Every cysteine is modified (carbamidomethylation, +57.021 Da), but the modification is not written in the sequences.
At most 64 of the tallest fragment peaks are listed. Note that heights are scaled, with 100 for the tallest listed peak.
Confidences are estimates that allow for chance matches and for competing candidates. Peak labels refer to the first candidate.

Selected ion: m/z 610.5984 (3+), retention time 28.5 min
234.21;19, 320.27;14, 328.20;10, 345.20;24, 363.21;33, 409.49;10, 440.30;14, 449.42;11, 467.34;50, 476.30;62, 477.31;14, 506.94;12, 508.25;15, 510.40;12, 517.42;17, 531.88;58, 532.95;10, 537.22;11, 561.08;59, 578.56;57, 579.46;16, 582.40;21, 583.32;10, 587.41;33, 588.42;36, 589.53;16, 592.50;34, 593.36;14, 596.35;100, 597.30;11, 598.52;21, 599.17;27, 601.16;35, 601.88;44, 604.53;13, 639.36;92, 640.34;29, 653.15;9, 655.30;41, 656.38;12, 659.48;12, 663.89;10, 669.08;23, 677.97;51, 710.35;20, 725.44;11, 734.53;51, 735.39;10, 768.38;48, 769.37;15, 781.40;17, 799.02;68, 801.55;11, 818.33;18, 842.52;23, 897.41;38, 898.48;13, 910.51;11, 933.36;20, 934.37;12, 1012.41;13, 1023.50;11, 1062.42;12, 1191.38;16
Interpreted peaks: y_2 (234.21) | y_3 (363.21) | y_4 (476.30) | y_5 (639.36) | y_5(2+) (320.27) | y_6 (768.38) | y_7 (897.41) | y_7(2+) (449.42) | y_8 (1012.41) | y_8(2+) (506.94) | y_9(2+) (588.42) | b_3 (345.20) | b_4 (508.25) | b_5 (655.30) | b_6 (818.33) | b_7 (933.36) | b_7(2+) (467.34) | b_8 (1062.42) | b_8(2+) (531.88) | b_9 (1191.38) | b_9(2+) (596.35) | b_10(2+) (677.97) | b_11(2+) (734.53) | b_12(2+) (799.02) | b_9-H2O(2+) (587.41) | b_11-H2O(2+) (725.44) | b_3-NH3 or b_5(2+) (328.20) | b_13(2+) or y_13-H2O(2+) (842.52) | y_4 iso1 (477.31) | y_5 iso1 (640.34) | b_5 iso1 (656.38) | y_6 iso1 (769.37) | y_7 iso1 (898.48) | b_7 iso1 (934.37)
Suggested sequence: KTDYM[Oxidation]YDEEYLESK
Conf.: 99%
Mods: oxidation on M5 | Precursor error: +1.1 ppm | Backbone bonds with an ion: 10 of 13 | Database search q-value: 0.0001

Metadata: The sample: run type: standard; material: synthetic tryptic peptide pool. Data were collected with CID fragmentation on Orbitrap Fusion ETD. Low-resolution MS/MS; allow 0.5 m/z on fragment masses. Source: synthetic peptides.